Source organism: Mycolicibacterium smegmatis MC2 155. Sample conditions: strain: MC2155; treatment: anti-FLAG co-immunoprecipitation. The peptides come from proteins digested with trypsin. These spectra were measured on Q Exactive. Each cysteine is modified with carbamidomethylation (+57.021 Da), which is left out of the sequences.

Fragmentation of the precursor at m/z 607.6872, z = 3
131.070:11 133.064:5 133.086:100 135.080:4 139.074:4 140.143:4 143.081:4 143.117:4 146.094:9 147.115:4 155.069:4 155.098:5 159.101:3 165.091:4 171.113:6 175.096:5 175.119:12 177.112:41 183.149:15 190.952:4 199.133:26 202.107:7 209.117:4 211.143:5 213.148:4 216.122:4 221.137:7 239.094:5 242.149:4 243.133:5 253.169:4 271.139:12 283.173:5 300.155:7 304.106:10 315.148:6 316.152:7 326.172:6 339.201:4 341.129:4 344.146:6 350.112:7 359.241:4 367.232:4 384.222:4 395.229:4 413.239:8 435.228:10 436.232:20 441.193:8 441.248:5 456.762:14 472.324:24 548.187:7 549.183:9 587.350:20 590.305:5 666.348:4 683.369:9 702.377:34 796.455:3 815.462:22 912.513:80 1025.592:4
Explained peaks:
175.12: y1 +R
359.24: y3 +LA
472.32: y4 +L
587.35: y5 +D
702.38: y6 +D
815.46: y7 +L
912.51: y8 +P
456.76: y8^2
1025.59: y9 +L
143.08: b2 +AA
271.14: b3 +Q
384.22: b4 +L
441.25: b5 +G
683.37: b7 +IE
796.46: b8 +L
666.35: b7-NH3
300.16: internal-GIE
326.17: internal-PLD
344.15: internal-LDD
413.24: internal-LGIE
Peptide call: AAQLGIELLPLDDLLAR - very high
Source protein: D-3-phosphoglycerate dehydrogenase (serA, I7FJ29)
Location: 179-195
Species: Mycolicibacterium smegmatis
Residues whose order the peaks leave open: I6-E7, L15-A16